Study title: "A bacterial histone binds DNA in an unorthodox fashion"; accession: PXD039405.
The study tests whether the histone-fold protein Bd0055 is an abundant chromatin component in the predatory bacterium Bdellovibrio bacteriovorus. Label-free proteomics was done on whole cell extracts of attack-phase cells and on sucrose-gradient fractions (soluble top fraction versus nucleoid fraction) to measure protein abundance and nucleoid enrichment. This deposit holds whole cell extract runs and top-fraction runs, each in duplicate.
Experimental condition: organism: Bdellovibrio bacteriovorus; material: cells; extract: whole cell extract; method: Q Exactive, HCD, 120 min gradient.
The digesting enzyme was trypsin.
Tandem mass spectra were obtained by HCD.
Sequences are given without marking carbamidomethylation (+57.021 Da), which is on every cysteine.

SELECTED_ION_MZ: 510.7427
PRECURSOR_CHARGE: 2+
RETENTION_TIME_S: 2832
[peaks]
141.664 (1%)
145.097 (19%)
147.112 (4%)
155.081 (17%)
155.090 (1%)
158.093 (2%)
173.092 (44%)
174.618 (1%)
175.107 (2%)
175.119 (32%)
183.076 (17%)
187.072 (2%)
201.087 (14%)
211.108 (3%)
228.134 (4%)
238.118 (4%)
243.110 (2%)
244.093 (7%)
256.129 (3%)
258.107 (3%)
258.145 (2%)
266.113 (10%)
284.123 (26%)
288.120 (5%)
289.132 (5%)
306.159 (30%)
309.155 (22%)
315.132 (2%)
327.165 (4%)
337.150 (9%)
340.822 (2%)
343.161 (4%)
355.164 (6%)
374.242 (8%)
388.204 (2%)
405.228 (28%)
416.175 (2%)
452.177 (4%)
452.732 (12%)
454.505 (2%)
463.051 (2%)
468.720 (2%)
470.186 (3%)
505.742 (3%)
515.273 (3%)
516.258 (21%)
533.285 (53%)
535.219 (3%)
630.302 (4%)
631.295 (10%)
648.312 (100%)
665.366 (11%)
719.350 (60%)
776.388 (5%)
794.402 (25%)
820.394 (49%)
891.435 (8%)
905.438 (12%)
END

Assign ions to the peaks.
[(175.119, "y1+"), (306.159, "y2+"), (405.228, "y3+"), (533.285, "y4+"), (648.312, "y5+"), (719.350, "y6+"), (820.394, "y7+"), (891.435, "y8+"), (201.087, "b2+"), (158.093, "y1-NH3+"), (289.132, "y2-NH3+"), (388.204, "y3-NH3+"), (515.273, "y4-H2O+"), (516.258, "y4-NH3+"), (630.302, "y5-H2O+"), (183.076, "b2-H2O+"), (284.123, "b3-H2O+"), (355.164, "b4-H2O+"), (470.186, "b5-H2O+"), (173.092, "a2+"), (187.072, "internal-AD"), (228.134, "internal-QV"), (244.093, "internal-DQ"), (288.120, "internal-TAD"), (315.132, "internal-ADQ"), (343.161, "internal-DQV"), (416.175, "internal-TADQ")]

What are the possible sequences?
EATADQVMR 99%

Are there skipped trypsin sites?
There are none.